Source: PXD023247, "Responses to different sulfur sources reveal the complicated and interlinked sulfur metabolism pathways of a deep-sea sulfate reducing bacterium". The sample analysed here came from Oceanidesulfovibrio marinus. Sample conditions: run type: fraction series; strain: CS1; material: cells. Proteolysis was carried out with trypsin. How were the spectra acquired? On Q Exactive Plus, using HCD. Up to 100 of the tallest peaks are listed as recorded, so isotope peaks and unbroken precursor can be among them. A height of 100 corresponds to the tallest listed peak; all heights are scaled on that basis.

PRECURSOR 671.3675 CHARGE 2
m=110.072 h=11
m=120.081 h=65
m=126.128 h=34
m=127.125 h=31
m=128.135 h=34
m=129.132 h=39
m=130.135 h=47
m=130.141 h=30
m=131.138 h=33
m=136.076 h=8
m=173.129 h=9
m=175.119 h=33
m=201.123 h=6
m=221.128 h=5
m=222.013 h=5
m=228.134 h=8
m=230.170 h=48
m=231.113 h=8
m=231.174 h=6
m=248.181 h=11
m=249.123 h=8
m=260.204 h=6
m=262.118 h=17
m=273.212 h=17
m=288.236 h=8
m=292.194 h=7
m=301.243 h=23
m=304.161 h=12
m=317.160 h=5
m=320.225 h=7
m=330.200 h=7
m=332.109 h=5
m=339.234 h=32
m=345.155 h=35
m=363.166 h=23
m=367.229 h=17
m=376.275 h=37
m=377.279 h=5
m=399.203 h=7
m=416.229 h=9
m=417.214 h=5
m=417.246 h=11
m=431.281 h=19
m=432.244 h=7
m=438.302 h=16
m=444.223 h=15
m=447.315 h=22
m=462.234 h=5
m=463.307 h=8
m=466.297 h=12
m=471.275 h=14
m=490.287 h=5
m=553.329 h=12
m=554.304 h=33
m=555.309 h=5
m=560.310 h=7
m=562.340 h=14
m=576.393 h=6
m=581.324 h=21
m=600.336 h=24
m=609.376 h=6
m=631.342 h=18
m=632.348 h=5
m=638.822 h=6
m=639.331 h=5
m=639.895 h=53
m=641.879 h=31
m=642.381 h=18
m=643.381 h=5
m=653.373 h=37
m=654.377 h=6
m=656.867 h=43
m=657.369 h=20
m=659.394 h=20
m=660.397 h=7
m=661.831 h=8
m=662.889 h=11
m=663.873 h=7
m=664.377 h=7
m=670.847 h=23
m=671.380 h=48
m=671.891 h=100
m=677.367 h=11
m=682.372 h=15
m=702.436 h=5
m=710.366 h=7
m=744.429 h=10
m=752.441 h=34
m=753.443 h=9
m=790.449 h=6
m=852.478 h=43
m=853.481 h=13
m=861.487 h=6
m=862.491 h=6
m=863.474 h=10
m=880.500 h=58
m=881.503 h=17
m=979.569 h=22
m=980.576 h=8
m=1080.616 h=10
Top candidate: GGFTVQVVHIER
Conf.: 0.99
Mods: none | Elemental formula: C60H96N18O17 | Theoretical neutral mass: 1340.7201 Da | Matched intensity: 41% | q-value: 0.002 | Order not fixed by the main ion series: G1-F3
Fragment matches: imm F = 120.081, y7 = 880.500, tag reporter = 130.135, tag reporter = 129.132, y5 = 653.373, b4-H2O = 345.155, tag reporter = 128.135, y6 = 752.441, tag reporter = 126.128, tag reporter = 131.138, y4 = 554.304, y1 = 175.119, tag reporter = 127.125, tag reporter = 130.141, b4 = 363.166, y8 = 979.569, y7 13C = 881.503, b3 = 262.118, b5-H2O = 444.223, y2 = 304.161, y3 = 417.246, imm H = 110.072, y7-NH3 = 863.474, y9 = 1080.616, y6 13C = 753.443, y8 13C = 980.576, y7-NH3²⁺ = 432.244, y5 13C = 654.377, y7-H2O = 862.491, y8²⁺ = 490.287, y4 13C = 555.309, b5 = 462.234